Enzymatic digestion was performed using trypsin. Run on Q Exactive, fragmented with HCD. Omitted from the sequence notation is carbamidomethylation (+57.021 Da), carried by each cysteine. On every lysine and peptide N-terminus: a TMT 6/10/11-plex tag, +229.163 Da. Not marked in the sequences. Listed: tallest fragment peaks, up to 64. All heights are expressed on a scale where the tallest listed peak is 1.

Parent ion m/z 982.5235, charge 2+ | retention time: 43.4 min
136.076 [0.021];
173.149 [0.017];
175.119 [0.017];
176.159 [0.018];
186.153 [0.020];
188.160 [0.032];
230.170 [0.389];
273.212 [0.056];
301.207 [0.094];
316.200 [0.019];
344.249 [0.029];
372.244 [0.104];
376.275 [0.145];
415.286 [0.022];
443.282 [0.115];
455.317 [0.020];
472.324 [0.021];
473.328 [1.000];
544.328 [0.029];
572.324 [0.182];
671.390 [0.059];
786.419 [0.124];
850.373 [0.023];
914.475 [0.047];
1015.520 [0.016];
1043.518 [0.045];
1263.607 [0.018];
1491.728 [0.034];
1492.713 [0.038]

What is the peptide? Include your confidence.
AAAEVN(deam)QEYGLDPK [very strong, 99%]

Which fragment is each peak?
[(473.33, "y2"), (230.17, "tag ion"), (572.32, "b4"), (376.28, "y1"), (786.42, "b6"), (443.28, "b3"), (372.24, "b2"), (301.21, "b1"), (671.39, "b5"), (273.21, "a1"), (914.48, "b7"), (1043.52, "b8"), (1491.73, "b12"), (544.33, "a4"), (344.25, "a2"), (415.29, "a3"), (136.08, "Imm-Y"), (455.32, "y2-H2O"), (1263.61, "b10"), (1015.52, "a8")]